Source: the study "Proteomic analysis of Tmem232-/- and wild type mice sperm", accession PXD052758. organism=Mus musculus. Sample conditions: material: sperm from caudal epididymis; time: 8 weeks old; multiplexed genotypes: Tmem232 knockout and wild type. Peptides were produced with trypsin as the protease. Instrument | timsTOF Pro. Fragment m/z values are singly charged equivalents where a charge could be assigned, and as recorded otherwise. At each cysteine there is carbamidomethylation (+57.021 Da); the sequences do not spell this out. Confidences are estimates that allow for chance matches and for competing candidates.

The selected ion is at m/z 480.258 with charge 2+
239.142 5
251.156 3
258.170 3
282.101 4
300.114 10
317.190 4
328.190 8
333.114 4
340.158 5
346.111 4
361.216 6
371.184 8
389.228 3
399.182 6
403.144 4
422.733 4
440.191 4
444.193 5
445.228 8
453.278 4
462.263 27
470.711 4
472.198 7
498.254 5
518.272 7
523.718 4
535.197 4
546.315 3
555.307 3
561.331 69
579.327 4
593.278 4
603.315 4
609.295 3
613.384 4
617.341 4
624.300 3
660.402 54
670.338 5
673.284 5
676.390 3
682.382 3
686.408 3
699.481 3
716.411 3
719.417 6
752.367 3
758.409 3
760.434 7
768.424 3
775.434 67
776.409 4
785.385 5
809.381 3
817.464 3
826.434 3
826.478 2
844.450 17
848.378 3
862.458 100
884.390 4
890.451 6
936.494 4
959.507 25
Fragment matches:
361.22 → y(3) +SVR
462.26 → y(4) +T
561.33 → y(5) +V
660.40 → y(6) +V
775.43 → y(7) +D
862.46 → y(8) +S
300.11 → b(3) +PSD
399.18 → b(4) +V
498.25 → b(5) +V
785.39 → b(8) +TSV
758.41 → y(7)-NH3
844.45 → y(8)-H2O
422.73 → y(8)-H2O^2
282.10 → b(3)-H2O
959.51 → prec
Match: PSDVVTSVR [0.99]
Matched intensity: 66%; Backbone bonds with an ion: 7 of 8; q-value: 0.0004; Species: Mus musculus; Precursor neutral mass: 958.501 Da